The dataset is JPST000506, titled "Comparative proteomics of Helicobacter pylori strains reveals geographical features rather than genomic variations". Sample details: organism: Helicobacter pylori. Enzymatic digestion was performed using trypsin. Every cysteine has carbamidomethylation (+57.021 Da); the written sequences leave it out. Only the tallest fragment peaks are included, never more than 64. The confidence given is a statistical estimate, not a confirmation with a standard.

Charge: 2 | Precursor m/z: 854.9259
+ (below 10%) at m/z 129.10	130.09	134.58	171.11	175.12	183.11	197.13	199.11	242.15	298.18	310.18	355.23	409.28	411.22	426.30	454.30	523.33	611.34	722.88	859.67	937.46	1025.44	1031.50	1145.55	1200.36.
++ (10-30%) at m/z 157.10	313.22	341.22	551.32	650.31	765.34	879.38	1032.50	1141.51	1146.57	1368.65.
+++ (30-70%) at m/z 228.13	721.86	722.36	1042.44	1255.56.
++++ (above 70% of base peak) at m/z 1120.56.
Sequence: VGALLNVYNDGSNGTSK, 0.99
Chemical formula: C72H117N21O27; Calculated monoisotopic mass: 1707.8428 Da; Precursor mass error: -3.2 ppm; Explained intensity: 52%; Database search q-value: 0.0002; Stretches of unproven order: V1-G2, G11-K17
Assigned peaks:
- 650.31: y7
- 765.34: y8 +D
- 879.38: y9 +N
- 1042.44: y10 +Y
- 1141.51: y11 +V
- 1255.56: y12 +N
- 1368.65: y13 +L
- 157.10: b2 +VG
- 228.13: b3 +A
- 341.22: b4 +L
- 454.30: b5 +L
- 130.09: y1-17
- 551.32: b6-17
- 129.10: a2
- 313.22: a4
- 242.15: int(GAL)
- 355.23: int(GALL)